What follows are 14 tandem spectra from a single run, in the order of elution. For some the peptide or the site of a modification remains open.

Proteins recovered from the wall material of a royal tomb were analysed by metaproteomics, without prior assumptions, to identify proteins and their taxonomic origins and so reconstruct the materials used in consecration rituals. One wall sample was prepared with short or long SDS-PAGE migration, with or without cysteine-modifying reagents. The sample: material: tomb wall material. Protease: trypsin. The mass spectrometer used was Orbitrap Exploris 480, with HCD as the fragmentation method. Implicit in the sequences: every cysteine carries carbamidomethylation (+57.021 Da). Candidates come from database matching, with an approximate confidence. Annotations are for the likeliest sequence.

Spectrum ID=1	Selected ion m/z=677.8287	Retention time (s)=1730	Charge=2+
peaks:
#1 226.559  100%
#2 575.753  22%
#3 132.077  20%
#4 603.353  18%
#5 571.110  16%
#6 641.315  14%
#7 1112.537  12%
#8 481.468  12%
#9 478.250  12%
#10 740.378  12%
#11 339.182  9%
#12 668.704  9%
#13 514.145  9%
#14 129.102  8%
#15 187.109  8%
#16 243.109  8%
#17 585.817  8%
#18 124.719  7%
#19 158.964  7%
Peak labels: 129.102 y1-H2O | 243.109 b2 | 478.250 y4 | 641.315 y5 | 740.378 y6 | 1112.537 y10
Leading candidate: NQGDSLVYTTEK 90%

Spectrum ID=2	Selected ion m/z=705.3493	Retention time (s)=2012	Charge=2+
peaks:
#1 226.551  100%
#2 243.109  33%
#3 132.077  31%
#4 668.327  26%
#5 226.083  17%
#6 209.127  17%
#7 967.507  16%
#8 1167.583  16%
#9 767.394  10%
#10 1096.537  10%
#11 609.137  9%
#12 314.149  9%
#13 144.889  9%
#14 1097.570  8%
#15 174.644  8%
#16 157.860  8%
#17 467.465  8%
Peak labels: 226.083 b2-NH3 | 243.109 b2 | 314.149 b3 | 668.327 y5 | 767.394 y6 | 967.507 y8 | 1096.537 y9 | 1167.583 y10
Leading candidate: NQAESLVYQTEK 90%

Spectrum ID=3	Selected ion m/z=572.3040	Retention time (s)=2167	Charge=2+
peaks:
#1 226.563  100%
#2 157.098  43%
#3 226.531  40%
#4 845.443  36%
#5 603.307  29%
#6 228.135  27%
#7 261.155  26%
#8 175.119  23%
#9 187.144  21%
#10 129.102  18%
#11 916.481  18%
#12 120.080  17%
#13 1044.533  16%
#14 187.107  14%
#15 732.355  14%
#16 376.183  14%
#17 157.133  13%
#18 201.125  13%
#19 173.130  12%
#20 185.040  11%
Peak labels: 129.102 a2 | 157.098 b2 | 175.119 y1 | 228.135 b3 | 845.443 y7 | 916.481 y8 | 1044.533 y10
Leading candidate: VGAADVDEVLR 90%

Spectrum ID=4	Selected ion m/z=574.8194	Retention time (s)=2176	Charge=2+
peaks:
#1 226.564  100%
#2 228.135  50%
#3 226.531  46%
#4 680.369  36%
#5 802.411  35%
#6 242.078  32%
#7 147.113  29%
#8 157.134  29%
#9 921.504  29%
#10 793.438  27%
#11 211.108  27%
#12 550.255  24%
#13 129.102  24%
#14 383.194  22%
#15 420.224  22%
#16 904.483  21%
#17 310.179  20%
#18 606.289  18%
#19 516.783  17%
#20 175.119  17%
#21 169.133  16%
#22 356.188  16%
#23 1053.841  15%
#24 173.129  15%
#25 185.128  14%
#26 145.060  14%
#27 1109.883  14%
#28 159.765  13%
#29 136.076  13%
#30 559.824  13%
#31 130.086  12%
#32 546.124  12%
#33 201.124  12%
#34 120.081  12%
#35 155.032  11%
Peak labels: none
Leading candidate: none found

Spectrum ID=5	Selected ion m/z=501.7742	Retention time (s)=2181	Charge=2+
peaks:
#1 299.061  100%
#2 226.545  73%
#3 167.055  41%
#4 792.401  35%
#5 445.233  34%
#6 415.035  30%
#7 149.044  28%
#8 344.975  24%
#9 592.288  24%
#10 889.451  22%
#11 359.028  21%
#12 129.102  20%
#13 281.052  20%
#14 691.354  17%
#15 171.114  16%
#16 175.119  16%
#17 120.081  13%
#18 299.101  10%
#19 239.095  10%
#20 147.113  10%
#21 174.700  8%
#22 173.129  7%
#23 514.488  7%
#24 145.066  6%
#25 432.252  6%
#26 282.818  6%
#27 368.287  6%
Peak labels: 175.119 y1 | 432.252 y4 | 445.233 y8++ | 592.288 y5 | 691.354 y6 | 792.401 y7 | 889.451 y8
Leading candidate: IPTVCGSLR 98%

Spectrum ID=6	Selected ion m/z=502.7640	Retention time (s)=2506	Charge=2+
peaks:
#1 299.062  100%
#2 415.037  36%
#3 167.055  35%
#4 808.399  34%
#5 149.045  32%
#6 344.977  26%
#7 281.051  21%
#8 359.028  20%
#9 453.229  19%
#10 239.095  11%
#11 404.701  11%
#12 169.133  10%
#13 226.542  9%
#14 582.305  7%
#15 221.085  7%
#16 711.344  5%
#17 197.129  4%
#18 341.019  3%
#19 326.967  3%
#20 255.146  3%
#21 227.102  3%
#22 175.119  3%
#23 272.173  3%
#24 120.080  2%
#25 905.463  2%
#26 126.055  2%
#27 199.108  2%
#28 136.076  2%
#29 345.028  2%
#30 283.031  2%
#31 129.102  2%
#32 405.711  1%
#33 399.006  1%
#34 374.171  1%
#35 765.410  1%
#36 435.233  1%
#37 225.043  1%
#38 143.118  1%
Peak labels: 120.080 imm F | 136.076 imm Y | 169.133 a2 | 175.119 y1 | 197.129 b2 | 255.146 y2-NH3 | 272.173 y2 | 374.171 internal PEF | 404.701 y6++ | 435.233 y3 | 453.229 y7++ | 582.305 y4 | 711.344 y5 | 808.399 y6 | 905.463 y7
Leading candidate: VPPEFYPR 99%

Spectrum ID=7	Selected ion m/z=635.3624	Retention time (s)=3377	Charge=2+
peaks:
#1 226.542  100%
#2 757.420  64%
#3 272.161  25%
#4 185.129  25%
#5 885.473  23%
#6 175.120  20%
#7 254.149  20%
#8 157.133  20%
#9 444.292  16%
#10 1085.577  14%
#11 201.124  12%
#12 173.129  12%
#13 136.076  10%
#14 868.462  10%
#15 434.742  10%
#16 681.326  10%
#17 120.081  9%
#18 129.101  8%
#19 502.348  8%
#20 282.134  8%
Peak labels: 157.133 a2 | 173.129 internal IS-CO | 175.120 y1 | 185.129 b2 | 201.124 internal IS | 254.149 b3-H2O | 272.161 b3 | 444.292 y4 | 757.420 y7 | 868.462 y8-NH3 | 885.473 y8 | 1085.577 y10
Leading candidate: AISLQPTDGLVR 98%

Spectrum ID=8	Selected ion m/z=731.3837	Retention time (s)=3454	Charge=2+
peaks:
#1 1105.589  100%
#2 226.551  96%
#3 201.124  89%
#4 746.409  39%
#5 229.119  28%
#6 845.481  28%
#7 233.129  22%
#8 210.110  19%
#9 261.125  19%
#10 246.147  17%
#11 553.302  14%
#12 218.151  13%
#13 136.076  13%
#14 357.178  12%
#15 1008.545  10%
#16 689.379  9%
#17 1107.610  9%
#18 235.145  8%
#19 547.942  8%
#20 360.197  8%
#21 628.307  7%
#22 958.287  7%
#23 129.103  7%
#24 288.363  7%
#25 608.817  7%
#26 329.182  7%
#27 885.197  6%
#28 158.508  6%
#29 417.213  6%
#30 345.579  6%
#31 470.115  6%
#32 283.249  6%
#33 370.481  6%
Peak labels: 129.103 y1-H2O | 136.076 imm Y | 201.124 a2 | 218.151 y2 | 229.119 b2 | 233.129 internal PY-CO | 261.125 internal PY | 329.182 a3 | 357.178 b3 | 417.213 internal PYVG | 553.302 y10++ | 608.817 y11-NH3++ | 689.379 y6 | 746.409 y7 | 845.481 y8 | 1008.545 y9 | 1105.589 y10
Leading candidate: DLQPYVGQTLEAK 99%

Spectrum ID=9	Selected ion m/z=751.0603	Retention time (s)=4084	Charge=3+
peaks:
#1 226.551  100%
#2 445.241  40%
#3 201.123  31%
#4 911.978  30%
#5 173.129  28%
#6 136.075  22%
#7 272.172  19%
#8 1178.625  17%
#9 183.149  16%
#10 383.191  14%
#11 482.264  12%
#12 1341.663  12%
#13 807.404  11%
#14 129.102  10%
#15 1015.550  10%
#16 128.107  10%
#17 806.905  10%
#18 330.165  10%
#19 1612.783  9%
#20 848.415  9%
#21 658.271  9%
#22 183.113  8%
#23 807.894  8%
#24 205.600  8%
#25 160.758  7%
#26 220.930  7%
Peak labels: 129.102 y1-H2O | 136.075 imm Y | 173.129 a2 | 183.113 b2-H2O | 201.123 b2 | 330.165 internal TLD | 383.191 internal DPLG | 445.241 y4 | 482.264 internal PLGDV | 806.905 y14++ | 807.404 y14++ iso1 | 911.978 y16++ | 1015.550 y9 | 1178.625 y10 | 1341.663 y11 | 1612.783 y14
Leading candidate: VTLDPLGDVYYSNIQKPSNK 90%

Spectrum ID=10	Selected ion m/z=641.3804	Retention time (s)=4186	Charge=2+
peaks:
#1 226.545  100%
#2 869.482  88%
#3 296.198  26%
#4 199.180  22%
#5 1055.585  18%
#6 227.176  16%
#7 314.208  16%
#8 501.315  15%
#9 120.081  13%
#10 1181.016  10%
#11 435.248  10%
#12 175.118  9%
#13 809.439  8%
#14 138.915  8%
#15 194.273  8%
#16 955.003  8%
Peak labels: 175.118 y1 | 296.198 b3-H2O | 314.208 b3 | 435.248 y8++ | 501.315 y4 | 869.482 y8
Leading candidate: LVTVPSSPPTKR 90%

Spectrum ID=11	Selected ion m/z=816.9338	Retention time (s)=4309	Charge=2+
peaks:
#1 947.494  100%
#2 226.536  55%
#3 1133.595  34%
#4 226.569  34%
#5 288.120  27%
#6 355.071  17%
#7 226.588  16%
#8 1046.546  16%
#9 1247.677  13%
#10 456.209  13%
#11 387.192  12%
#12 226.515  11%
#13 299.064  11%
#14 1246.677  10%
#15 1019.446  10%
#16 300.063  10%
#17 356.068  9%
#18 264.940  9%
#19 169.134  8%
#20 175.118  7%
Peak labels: 175.118 y1 | 288.120 b3 | 387.192 b4 | 947.494 y9 | 1046.546 y10 | 1133.595 y11 | 1246.677 y12 | 1247.677 y12 iso1
Leading candidate: TGEVLSVPVGDAYLGR 90%

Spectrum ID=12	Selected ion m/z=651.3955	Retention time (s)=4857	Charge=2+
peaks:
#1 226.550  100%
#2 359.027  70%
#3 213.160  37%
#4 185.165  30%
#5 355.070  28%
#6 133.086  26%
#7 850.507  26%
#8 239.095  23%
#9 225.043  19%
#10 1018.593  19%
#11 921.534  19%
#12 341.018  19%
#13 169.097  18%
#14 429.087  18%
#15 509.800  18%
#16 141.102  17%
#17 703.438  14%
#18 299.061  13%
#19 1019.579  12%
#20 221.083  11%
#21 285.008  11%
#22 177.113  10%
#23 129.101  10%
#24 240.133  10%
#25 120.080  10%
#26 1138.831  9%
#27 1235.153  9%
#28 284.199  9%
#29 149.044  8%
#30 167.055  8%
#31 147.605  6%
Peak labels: 120.080 imm F | 129.101 y1-H2O | 185.165 a2 | 213.160 b2 | 240.133 internal APA | 284.199 b3 | 509.800 y10++ | 703.438 y7 | 850.507 y8 | 921.534 y9 | 1018.593 y10
Leading candidate: VLAPAFTAITGIK 90%

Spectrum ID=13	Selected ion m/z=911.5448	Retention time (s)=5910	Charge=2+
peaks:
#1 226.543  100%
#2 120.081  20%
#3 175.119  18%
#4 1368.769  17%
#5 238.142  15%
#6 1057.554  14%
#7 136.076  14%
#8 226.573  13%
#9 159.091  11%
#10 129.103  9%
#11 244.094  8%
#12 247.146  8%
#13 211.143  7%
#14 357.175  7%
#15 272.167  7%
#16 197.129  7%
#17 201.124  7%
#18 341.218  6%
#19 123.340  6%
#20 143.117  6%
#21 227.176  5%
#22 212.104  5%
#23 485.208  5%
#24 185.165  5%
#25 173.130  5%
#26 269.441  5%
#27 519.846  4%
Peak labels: none
Leading candidate: not identified

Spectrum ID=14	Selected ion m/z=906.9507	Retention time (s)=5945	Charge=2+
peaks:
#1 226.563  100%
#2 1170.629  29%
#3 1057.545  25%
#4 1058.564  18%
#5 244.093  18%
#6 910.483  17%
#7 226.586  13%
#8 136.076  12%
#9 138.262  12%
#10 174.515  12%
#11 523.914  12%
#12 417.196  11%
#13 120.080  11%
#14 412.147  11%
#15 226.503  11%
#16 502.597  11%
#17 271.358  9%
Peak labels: 120.080 imm F | 244.093 b2 | 412.147 b4-NH3 | 910.483 y7 | 1057.545 y8 | 1170.629 y9
Leading candidate: DQGQDVLFFVDNIFR 90%